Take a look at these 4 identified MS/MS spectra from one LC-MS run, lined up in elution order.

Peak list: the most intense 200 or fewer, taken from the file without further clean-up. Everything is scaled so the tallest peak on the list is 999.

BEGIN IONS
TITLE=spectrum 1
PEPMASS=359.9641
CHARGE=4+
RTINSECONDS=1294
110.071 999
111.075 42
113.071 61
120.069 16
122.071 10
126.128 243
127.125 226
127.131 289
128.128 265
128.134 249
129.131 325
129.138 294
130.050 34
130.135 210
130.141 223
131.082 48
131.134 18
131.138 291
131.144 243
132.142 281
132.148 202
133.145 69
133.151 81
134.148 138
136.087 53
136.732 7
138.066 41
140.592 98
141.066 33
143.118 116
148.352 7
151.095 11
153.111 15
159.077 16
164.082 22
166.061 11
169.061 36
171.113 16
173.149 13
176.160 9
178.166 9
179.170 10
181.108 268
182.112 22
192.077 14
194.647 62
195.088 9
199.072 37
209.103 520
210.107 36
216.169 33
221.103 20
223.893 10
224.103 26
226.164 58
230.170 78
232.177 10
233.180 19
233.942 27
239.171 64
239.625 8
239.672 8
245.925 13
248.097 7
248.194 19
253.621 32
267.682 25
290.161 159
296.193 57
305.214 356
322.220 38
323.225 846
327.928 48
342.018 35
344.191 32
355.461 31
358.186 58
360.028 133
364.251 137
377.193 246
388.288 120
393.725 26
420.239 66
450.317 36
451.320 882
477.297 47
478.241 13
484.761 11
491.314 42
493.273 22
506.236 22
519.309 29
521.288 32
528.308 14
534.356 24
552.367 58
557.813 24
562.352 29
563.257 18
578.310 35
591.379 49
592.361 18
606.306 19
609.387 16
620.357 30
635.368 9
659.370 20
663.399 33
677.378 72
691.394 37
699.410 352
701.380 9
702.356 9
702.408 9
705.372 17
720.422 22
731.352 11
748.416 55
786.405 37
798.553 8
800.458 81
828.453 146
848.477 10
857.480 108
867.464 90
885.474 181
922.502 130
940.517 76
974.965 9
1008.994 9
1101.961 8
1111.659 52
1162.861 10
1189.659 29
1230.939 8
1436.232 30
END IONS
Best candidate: (tmtpro)-HAVSEGTK(tmtpro) (95%)
Modifications: a TMTpro tag on the N-terminus and a TMTpro tag on K8 | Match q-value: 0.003
Peak identities: [(451.320, "y1"), (226.164, "y1++"), (552.367, "y2"), (609.387, "y3"), (699.410, "b4"), (828.453, "b5"), (885.474, "b6"), (534.356, "y2-H2O"), (267.682, "y2-H2O++"), (591.379, "y3-H2O"), (592.361, "y3-NH3"), (296.193, "y3-H2O++"), (720.422, "y4-H2O"), (867.464, "b6-H2O"), (484.761, "b7-H2O++"), (800.458, "a5"), (857.480, "a6"), (355.461, "p-H2O++++"), (110.071, "immonium H"), (305.214, "tag ion"), (126.128, "reporter ion"), (127.125, "reporter ion"), (127.131, "reporter ion"), (128.128, "reporter ion"), (128.134, "reporter ion"), (129.131, "reporter ion"), (129.138, "reporter ion"), (130.135, "reporter ion"), (130.141, "reporter ion"), (131.134, "reporter ion"), (131.138, "reporter ion"), (131.144, "reporter ion"), (132.142, "reporter ion"), (132.148, "reporter ion"), (133.145, "reporter ion"), (133.151, "reporter ion"), (134.148, "reporter ion"), (111.075, "immonium H iso1")]

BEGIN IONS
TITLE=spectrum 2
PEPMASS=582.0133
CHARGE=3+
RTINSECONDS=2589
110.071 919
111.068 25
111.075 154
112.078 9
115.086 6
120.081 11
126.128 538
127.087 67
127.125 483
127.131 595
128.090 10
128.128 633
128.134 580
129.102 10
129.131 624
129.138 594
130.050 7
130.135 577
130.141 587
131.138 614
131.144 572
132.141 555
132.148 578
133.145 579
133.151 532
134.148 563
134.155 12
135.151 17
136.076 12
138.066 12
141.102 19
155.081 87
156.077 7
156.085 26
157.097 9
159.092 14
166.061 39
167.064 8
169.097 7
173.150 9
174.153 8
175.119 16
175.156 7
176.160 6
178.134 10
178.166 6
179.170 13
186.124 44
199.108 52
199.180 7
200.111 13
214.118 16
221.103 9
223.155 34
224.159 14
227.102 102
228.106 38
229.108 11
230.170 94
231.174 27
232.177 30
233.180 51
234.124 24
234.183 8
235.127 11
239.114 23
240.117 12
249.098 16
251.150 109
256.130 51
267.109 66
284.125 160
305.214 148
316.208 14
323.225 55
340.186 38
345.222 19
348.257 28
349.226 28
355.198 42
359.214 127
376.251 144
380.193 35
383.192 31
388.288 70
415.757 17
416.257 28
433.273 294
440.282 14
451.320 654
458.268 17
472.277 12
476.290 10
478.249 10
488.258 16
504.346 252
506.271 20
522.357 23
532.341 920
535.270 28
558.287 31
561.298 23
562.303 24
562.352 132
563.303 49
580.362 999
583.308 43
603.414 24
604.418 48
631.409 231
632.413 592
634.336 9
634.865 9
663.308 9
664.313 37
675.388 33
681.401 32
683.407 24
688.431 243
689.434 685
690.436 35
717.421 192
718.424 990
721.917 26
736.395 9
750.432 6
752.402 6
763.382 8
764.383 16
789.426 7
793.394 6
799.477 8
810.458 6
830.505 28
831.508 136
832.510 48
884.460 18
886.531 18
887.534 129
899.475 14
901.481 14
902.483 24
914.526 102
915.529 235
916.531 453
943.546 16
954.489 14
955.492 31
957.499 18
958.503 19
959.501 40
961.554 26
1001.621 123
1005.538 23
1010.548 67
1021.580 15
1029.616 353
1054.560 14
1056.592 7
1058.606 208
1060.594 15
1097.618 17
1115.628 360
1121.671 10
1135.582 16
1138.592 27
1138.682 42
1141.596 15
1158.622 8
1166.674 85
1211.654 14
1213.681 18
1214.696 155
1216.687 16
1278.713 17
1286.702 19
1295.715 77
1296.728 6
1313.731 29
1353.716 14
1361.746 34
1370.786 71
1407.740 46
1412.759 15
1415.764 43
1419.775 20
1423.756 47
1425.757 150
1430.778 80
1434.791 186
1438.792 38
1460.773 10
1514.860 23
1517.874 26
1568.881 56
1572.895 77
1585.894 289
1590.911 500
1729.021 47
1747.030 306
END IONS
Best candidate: (tmtpro)-AGVVGPELHEK(tmtpro) (99%)
Modifications: a TMTpro tag on the N-terminus and a TMTpro tag on K11 | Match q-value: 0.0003
Peak identities: [(451.320, "y1"), (580.362, "y2"), (717.421, "y3"), (359.214, "y3++"), (830.505, "y4"), (415.757, "y4++"), (1056.592, "y6"), (376.251, "b1"), (433.273, "b2"), (532.341, "b3"), (631.409, "b4"), (688.431, "b5"), (914.526, "b7"), (562.352, "y2-H2O"), (348.257, "a1"), (504.346, "a3"), (603.414, "a4"), (886.531, "a7"), (284.125, "int. GPE"), (340.186, "int. PEL"), (380.193, "int. ELH"), (383.192, "int. VGPE"), (110.071, "immonium H"), (305.214, "tag ion"), (126.128, "reporter ion"), (127.125, "reporter ion"), (127.131, "reporter ion"), (128.128, "reporter ion"), (128.134, "reporter ion"), (129.131, "reporter ion"), (129.138, "reporter ion"), (130.135, "reporter ion"), (130.141, "reporter ion"), (131.138, "reporter ion"), (131.144, "reporter ion"), (132.141, "reporter ion"), (132.148, "reporter ion"), (133.145, "reporter ion"), (133.151, "reporter ion"), (134.148, "reporter ion"), (134.155, "reporter ion"), (135.151, "reporter ion"), (111.075, "immonium H iso1"), (112.078, "immonium H iso2")]

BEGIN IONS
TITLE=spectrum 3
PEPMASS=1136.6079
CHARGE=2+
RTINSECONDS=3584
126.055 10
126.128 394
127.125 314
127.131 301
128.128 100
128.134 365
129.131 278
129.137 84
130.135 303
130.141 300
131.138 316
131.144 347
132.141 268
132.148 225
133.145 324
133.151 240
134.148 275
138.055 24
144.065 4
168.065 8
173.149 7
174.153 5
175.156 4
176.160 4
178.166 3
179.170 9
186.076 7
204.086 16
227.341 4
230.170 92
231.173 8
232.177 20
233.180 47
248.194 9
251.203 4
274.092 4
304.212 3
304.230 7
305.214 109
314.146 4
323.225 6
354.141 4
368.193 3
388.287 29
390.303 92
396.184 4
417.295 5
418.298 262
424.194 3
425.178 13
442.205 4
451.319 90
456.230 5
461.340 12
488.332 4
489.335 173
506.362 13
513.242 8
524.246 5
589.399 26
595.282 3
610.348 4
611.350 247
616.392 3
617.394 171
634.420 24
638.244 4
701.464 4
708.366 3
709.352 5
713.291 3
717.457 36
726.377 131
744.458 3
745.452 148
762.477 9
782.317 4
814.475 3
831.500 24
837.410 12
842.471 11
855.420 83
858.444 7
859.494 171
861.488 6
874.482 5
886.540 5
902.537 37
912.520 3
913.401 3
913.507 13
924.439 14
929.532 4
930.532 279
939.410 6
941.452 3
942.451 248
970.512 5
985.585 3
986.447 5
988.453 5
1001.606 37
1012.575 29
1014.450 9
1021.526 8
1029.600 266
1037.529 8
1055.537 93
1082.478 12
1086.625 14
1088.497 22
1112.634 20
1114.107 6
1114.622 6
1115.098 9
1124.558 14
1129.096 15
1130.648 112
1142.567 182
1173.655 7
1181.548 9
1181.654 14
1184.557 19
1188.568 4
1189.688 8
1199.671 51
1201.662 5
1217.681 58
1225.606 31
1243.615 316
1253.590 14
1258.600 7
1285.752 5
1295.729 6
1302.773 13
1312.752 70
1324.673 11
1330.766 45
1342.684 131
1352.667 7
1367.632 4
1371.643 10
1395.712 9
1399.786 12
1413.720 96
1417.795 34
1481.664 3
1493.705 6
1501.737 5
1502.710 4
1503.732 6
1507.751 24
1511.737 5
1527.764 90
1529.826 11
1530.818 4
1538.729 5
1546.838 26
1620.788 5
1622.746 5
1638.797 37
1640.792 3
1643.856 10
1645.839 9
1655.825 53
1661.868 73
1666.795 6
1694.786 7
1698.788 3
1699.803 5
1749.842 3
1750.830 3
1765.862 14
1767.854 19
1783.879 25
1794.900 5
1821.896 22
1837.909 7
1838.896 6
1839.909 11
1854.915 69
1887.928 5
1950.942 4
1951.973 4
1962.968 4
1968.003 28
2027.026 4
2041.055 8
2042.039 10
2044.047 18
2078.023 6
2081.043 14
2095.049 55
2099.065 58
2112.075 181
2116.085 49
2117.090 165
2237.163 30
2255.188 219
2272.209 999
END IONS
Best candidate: (tmtpro)-LAQQNAVTSLSEDC(cam)K(tmtpro) (99%)
Modifications: a TMTpro tag on the N-terminus, carbamidomethylation on C14 and a TMTpro tag on K15 | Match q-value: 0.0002 | Taxon: Rattus norvegicus
Peak identities: [(451.319, "y1"), (611.350, "y2"), (726.377, "y3"), (855.420, "y4"), (942.451, "y5"), (1055.537, "y6"), (1142.567, "y7"), (1243.615, "y8"), (1342.684, "y9"), (1413.720, "y10"), (1527.764, "y11"), (1655.825, "y12"), (1783.879, "y13"), (1854.915, "y14"), (418.298, "b1"), (489.335, "b2"), (617.394, "b3"), (745.452, "b4"), (859.494, "b5"), (930.532, "b6"), (1029.600, "b7"), (1130.648, "b8"), (1217.681, "b9"), (1330.766, "b10"), (1417.795, "b11"), (1546.838, "b12"), (1661.868, "b13"), (1821.896, "b14"), (708.366, "y3-H2O"), (709.352, "y3-NH3"), (837.410, "y4-H2O"), (924.439, "y5-H2O"), (1037.529, "y6-H2O"), (1124.558, "y7-H2O"), (1225.606, "y8-H2O"), (1324.673, "y9-H2O"), (1395.712, "y10-H2O"), (1638.797, "y12-NH3"), (1765.862, "y13-H2O"), (842.471, "b5-NH3"), (912.520, "b6-H2O"), (913.507, "b6-NH3"), (1012.575, "b7-NH3"), (1112.634, "b8-H2O"), (1199.671, "b9-H2O"), (1312.752, "b10-H2O"), (1399.786, "b11-H2O"), (1643.856, "b13-H2O"), (390.303, "a1"), (461.340, "a2"), (589.399, "a3"), (717.457, "a4"), (831.500, "a5"), (902.537, "a6"), (1001.606, "a7"), (1189.688, "a9"), (1302.773, "a10"), (2272.209, "p"), (314.146, "int. QNA"), (442.205, "int. AQQN"), (305.214, "tag ion"), (126.128, "reporter ion"), (127.125, "reporter ion"), (127.131, "reporter ion"), (128.128, "reporter ion"), (128.134, "reporter ion"), (129.131, "reporter ion"), (129.137, "reporter ion"), (130.135, "reporter ion"), (130.141, "reporter ion"), (131.138, "reporter ion"), (131.144, "reporter ion"), (132.141, "reporter ion"), (132.148, "reporter ion"), (133.145, "reporter ion"), (133.151, "reporter ion"), (134.148, "reporter ion")]

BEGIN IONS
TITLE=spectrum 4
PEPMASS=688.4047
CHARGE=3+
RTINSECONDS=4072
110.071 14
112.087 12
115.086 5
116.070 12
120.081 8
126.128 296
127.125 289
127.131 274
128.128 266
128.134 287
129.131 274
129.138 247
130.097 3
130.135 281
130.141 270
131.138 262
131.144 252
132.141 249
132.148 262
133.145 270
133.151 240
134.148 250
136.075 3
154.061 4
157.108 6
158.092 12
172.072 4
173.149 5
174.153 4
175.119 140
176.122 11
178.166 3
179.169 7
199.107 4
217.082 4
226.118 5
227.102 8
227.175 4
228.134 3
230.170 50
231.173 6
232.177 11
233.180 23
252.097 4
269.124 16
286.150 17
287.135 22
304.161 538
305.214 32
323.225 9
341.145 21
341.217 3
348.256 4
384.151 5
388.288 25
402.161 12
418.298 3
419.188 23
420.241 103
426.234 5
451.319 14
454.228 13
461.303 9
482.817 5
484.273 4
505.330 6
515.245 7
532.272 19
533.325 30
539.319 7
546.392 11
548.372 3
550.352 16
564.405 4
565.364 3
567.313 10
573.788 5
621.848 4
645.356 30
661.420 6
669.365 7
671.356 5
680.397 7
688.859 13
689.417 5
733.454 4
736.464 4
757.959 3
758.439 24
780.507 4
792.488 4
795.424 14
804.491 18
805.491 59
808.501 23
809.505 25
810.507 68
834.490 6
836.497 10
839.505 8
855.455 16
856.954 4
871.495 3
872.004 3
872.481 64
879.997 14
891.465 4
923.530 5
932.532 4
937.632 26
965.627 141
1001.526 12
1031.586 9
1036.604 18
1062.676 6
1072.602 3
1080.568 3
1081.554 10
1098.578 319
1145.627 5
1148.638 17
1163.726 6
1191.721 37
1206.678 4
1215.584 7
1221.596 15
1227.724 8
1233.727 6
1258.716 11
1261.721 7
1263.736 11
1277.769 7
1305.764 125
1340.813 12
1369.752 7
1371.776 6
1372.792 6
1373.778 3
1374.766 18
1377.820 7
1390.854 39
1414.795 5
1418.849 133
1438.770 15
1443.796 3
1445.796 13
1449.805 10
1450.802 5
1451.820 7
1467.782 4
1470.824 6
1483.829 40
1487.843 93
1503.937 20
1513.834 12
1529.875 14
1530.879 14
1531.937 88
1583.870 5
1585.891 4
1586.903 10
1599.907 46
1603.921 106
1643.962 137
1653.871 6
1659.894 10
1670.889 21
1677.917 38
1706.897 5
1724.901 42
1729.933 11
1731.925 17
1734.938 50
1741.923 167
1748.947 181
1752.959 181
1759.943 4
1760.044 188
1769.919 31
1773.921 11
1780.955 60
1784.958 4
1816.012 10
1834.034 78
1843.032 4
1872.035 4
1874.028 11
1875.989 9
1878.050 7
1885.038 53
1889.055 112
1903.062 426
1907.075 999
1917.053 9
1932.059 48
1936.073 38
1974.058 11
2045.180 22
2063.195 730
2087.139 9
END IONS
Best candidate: (tmtpro)-DLK(tmtpro)PENLLLDER (90%); (tmtpro)-DIK(tmtpro)PENLLLDER (10%)
The I/L forms fit the peaks equally well.
Modifications: a TMTpro tag on the N-terminus and a TMTpro tag on K3 | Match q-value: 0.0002
Peak identities for the leading candidate: [(175.119, "y1"), (304.161, "y2"), (419.188, "y3"), (532.272, "y4"), (645.356, "y5"), (758.439, "y6"), (872.481, "y7"), (1001.526, "y8"), (1098.578, "y9"), (1643.962, "y11"), (420.241, "b1"), (533.325, "b2"), (965.627, "b3"), (1062.676, "b4"), (1191.721, "b5"), (1305.764, "b6"), (1418.849, "b7"), (1531.937, "b8"), (1760.044, "b10"), (157.108, "y1-H2O"), (158.092, "y1-NH3"), (286.150, "y2-H2O"), (287.135, "y2-NH3"), (402.161, "y3-NH3"), (515.245, "y4-NH3"), (855.455, "y7-NH3"), (1080.568, "y9-H2O"), (1081.554, "y9-NH3"), (757.959, "b8-NH3++"), (505.330, "a2"), (937.632, "a3"), (1163.726, "a5"), (1277.769, "a6"), (1390.854, "a7"), (1503.937, "a8"), (2063.195, "p"), (341.145, "int. PEN"), (341.217, "int. NLL"), (454.228, "int. PENL"), (567.313, "int. PENLL"), (680.397, "int. PENLLL"), (112.087, "immonium R-NH3"), (305.214, "tag ion"), (126.128, "reporter ion"), (127.125, "reporter ion"), (127.131, "reporter ion"), (128.128, "reporter ion"), (128.134, "reporter ion"), (129.131, "reporter ion"), (129.138, "reporter ion"), (130.135, "reporter ion"), (130.141, "reporter ion"), (131.138, "reporter ion"), (131.144, "reporter ion"), (132.141, "reporter ion"), (132.148, "reporter ion"), (133.145, "reporter ion"), (133.151, "reporter ion"), (134.148, "reporter ion"), (176.122, "y1 iso1")]

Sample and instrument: The sample was taken from Rattus norvegicus. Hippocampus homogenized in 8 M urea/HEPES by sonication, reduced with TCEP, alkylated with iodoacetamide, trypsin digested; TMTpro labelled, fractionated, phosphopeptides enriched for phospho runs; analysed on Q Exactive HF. Recorded for this sample: material: hippocampus; time: young adult (8 weeks old at start); tmt mix: ethanol gavage and water gavage rats; fraction: 24. Enzyme: trypsin. The spectra were recorded on Q Exactive HF.